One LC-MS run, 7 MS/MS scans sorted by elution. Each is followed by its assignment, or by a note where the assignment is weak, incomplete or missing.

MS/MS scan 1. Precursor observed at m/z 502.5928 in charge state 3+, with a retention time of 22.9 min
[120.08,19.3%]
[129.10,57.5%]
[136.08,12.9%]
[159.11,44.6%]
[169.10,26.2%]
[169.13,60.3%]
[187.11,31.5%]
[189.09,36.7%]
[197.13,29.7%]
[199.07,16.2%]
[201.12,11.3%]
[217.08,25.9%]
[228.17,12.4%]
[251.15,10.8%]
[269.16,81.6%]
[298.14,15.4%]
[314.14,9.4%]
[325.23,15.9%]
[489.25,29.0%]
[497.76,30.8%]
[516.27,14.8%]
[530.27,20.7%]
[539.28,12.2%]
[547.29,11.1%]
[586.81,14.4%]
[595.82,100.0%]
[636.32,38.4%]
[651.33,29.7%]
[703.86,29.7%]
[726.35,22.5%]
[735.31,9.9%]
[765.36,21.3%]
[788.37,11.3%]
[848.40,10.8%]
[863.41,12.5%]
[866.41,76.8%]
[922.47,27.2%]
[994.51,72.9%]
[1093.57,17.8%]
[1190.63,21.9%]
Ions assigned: 269.16 (y2), 489.25 (y4), 636.32 (y5), 765.36 (y6), 866.41 (y7), 994.51 (y8), 497.76 (y8²⁺), 1093.57 (y9), 547.29 (y9²⁺), 1190.63 (y10), 595.82 (y10²⁺), 703.86 (y12²⁺), 187.11 (b2), 251.15 (y2-H2O), 848.40 (y7-H2O), 586.81 (y10-H2O²⁺), 651.33 (y11-H2O²⁺), 169.10 (b2-H2O), 298.14 (b3-H2O), 159.11 (a2), 169.13 (int PV-CO), 189.09 (int SE-CO), 197.13 (int PV), 199.07 (int SE-H2O), 217.08 (int SE), 228.17 (int VK), 314.14 (int SEP), 325.23 (int PVK), 120.08 (immonium F), 136.08 (immonium Y)
Best candidate: VSEPVKTEFGYHL, very high
Elemental formula: C70H104N16O21
Theoretical neutral mass: 1504.7562 Da
Matched intensity: 83%
Bonds covered: 10 of 12
Observed mass: 1504.757 Da

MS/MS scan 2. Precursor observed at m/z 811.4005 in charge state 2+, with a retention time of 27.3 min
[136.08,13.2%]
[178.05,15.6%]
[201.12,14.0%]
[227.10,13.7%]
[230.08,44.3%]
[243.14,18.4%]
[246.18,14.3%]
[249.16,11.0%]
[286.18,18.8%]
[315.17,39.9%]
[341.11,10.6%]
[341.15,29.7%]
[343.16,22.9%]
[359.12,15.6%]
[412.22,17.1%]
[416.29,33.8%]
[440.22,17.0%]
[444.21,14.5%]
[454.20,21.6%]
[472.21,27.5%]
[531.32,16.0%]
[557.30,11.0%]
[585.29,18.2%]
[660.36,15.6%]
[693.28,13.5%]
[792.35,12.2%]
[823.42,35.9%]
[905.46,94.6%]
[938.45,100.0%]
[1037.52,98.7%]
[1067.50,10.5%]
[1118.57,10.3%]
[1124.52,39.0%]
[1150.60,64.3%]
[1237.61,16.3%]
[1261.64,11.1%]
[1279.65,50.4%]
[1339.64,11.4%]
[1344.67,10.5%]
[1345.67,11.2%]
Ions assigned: 246.18 (y2), 416.29 (y4), 531.32 (y5), 660.36 (y6), 823.42 (y7), 938.45 (y8), 1037.52 (y9), 1150.60 (y10), 1279.65 (y11), 230.08 (b3), 343.16 (b4), 472.21 (b5), 585.29 (b6), 1261.64 (y11-H2O), 454.20 (b5-H2O), 315.17 (a4), 444.21 (a5), 557.30 (a6), 243.14 (int IE), 136.08 (immonium Y)
Best candidate: GGDIELVDYEDGIVK, very high
Elemental formula: C71H112N16O27
Theoretical neutral mass: 1620.7883 Da
Matched intensity: 63%
Bonds covered: 10 of 14
From protein: NIF system FeS cluster assembly NifU C-terminal domain-containing protein (KsCSTR_27240, Q1Q0K4)
Residues: 20-34
Species: Kuenenia stuttgartiensis
Observed mass: 1620.786 Da

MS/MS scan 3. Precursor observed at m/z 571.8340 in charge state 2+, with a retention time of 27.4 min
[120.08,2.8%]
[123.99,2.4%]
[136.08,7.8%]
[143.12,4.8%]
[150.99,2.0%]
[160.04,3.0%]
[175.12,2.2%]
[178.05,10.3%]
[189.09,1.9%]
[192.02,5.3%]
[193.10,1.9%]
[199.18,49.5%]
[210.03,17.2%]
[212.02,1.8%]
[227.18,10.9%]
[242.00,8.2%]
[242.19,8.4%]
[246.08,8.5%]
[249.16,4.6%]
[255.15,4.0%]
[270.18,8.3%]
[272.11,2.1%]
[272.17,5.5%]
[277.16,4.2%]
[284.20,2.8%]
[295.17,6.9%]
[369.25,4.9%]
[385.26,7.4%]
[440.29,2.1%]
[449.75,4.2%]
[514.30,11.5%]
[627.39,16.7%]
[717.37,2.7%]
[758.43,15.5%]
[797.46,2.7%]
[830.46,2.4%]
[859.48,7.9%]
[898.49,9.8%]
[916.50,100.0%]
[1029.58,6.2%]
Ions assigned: 175.12 (y1), 272.17 (y2), 385.26 (y3), 514.30 (y4), 627.39 (y5), 758.43 (y6), 859.48 (y7), 916.50 (y8), 1029.58 (y9), 227.18 (b2), 284.20 (b3), 255.15 (y2-NH3), 898.49 (y8-H2O), 449.75 (y8-H2O²⁺), 199.18 (a2)
Best candidate: LIGTMIELPR, very high
Elemental formula: C51H91N13O14S
Theoretical neutral mass: 1141.6529 Da
Matched intensity: 67%
Bonds covered: 9 of 9
From protein: Pyruvate, phosphate dikinase (ppsA, Q1Q177)
Residues: 781-790
Species: Kuenenia stuttgartiensis
Observed mass: 1141.653 Da

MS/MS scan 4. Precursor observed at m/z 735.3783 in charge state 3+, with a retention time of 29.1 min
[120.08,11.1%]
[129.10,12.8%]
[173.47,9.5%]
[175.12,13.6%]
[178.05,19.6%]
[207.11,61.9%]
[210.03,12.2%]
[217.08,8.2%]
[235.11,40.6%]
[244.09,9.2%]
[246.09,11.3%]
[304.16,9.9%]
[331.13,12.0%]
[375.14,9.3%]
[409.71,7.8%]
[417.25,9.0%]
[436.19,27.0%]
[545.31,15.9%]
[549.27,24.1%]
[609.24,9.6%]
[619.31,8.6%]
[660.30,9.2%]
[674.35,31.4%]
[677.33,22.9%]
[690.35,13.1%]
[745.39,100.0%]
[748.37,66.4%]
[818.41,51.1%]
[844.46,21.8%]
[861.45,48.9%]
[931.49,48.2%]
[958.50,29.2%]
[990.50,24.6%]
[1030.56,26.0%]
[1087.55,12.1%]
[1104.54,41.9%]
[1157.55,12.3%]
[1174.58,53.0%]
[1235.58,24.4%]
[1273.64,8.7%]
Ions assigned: 175.12 (y1), 304.16 (y2), 417.25 (y3), 545.31 (y4), 674.35 (y5), 745.39 (y6), 844.46 (y7), 958.50 (y8), 1087.55 (y9), 1174.58 (y10), 1273.64 (y11), 619.31 (b5), 690.35 (b6), 818.41 (b7), 409.71 (b7²⁺), 931.49 (b8), 1030.56 (b9), 1157.55 (y10-NH3), 207.11 (int YA-CO), 217.08 (int SE), 235.11 (int YA), 244.09 (int EN), 331.13 (int SEN)
Best candidate: KPETYAQLVSENVAEQLER, very high
Elemental formula: C95H154N26O34
Theoretical neutral mass: 2203.1121 Da
Matched intensity: 61%
Bonds covered: 14 of 18
From protein: Small ribosomal subunit protein uS3 (rpsC, Q1Q151)
Residues: 108-126
Species: Kuenenia stuttgartiensis
Observed mass: 2203.113 Da

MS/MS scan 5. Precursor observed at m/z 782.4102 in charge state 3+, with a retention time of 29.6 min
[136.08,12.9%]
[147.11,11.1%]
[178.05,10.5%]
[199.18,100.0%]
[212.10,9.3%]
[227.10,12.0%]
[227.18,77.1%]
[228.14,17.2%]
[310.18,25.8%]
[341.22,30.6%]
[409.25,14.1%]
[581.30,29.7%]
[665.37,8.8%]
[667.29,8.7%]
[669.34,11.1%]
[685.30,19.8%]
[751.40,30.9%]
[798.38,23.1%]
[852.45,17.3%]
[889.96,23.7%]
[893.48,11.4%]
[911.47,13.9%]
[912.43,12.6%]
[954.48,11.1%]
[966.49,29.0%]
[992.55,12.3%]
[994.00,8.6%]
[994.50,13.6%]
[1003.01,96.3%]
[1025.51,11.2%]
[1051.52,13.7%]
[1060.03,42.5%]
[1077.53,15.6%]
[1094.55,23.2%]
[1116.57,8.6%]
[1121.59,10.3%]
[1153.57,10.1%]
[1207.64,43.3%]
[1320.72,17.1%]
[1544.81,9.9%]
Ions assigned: 147.11 (y1), 310.18 (y2), 409.25 (y3), 581.30 (y5), 751.40 (y7), 852.45 (y8), 966.49 (y9), 1094.55 (y10), 1207.64 (y11), 1320.72 (y12), 1544.81 (y14), 889.96 (y16²⁺), 954.48 (y17²⁺), 1003.01 (y18²⁺), 1060.03 (y19²⁺), 1116.57 (y20²⁺), 227.18 (b2), 341.22 (b3), 1025.51 (b9), 1077.53 (y10-NH3), 994.00 (y18-H2O²⁺), 994.50 (y18-NH3²⁺), 1051.52 (y19-NH3²⁺), 199.18 (a2), 212.10 (int NP), 227.10 (int PE), 228.14 (int LN), 685.30 (int PEYASH), 136.08 (immonium Y)
Best candidate: ILNPEYASHIIQNTGIGDVYK, very high
Elemental formula: C106H165N27O33
Theoretical neutral mass: 2344.2063 Da
Matched intensity: 85%
Bonds covered: 16 of 20
From protein: SPFH domain / Band 7 family protein (KsCSTR_06150, Q1PZW6)
Residues: 123-143
Species: Kuenenia stuttgartiensis
Observed mass: 2344.209 Da

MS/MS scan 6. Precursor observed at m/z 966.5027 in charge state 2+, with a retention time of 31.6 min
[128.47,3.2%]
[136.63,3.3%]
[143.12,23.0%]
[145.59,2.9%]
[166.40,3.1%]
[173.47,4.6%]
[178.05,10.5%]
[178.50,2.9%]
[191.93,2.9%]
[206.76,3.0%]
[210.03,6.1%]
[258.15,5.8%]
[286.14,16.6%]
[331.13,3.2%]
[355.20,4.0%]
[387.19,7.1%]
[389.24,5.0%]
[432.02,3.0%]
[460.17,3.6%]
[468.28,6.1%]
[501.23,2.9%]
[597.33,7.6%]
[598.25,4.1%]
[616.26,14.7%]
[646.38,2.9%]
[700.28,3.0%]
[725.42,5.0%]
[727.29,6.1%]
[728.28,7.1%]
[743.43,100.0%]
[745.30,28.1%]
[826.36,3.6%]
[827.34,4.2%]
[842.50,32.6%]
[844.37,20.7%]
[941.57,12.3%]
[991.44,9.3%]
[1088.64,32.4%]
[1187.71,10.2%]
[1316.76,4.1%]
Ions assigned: 389.24 (y3), 646.38 (y6), 743.43 (y7), 842.50 (y8), 941.57 (y9), 1088.64 (y10), 1187.71 (y11), 1316.76 (y12), 286.14 (b2), 387.19 (b3), 501.23 (b4), 616.26 (b5), 745.30 (b6), 844.37 (b7), 991.44 (b8), 725.42 (y7-H2O), 598.25 (b5-H2O), 727.29 (b6-H2O), 728.28 (b6-NH3), 826.36 (b7-H2O), 827.34 (b7-NH3), 143.12 (a1), 258.15 (a2), 331.13 (int DTN), 355.20 (int PGSL), 460.17 (int TNDE), 468.28 (int PGSLL), 597.33 (int PGSLLE)
Best candidate: [+57.0215]-LDTNDEVFVVPGSLLEK, moderate; LD[+57.0215]TNDEVFVVPGSLLEK, very low
The doubt is over which residue is modified.
Observed mass: 1930.991 Da

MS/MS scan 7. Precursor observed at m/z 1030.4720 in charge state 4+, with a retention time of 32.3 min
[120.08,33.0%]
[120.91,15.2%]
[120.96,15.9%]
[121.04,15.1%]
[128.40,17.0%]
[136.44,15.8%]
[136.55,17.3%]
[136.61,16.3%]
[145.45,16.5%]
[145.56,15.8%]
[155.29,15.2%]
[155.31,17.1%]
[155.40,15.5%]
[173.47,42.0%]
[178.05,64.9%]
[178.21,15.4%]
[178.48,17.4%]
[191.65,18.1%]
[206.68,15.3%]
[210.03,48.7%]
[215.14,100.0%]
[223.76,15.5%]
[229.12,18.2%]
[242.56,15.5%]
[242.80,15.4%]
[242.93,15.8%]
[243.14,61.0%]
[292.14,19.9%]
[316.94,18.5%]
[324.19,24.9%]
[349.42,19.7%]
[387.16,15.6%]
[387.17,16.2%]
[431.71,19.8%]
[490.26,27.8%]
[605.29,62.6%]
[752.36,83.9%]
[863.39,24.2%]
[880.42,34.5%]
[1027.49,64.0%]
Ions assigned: 490.26 (y5), 605.29 (y6), 752.36 (y7), 880.42 (y8), 1027.49 (y9), 243.14 (b2), 863.39 (y8-NH3), 431.71 (y8-H2O²⁺), 324.19 (b3-H2O), 215.14 (a2), 229.12 (int VE), 120.08 (immonium F)
Best candidate: EIVEGYDIDDGEREDWKETNVIDEEIFQFN[+0.9840]GNTAK, low
Observed mass: 4117.859 Da

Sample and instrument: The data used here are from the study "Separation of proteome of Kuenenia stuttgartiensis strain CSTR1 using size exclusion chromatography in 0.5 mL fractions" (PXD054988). Organism: Candidatus Kuenenia stuttgartensis. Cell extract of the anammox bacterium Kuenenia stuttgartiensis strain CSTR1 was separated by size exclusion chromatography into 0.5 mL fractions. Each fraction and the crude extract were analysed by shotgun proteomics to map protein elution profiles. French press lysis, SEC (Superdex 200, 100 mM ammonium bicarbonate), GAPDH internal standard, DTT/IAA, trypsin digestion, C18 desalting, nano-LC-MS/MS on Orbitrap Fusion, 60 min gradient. Recorded for this sample: run type: fraction series; strain: CSTR1; material: cell extract; extract: size exclusion fraction F3 (0.5 mL); fraction: F3. Protease for the digest: trypsin. Instrument used: Orbitrap Fusion. Fragmentation used: HCD.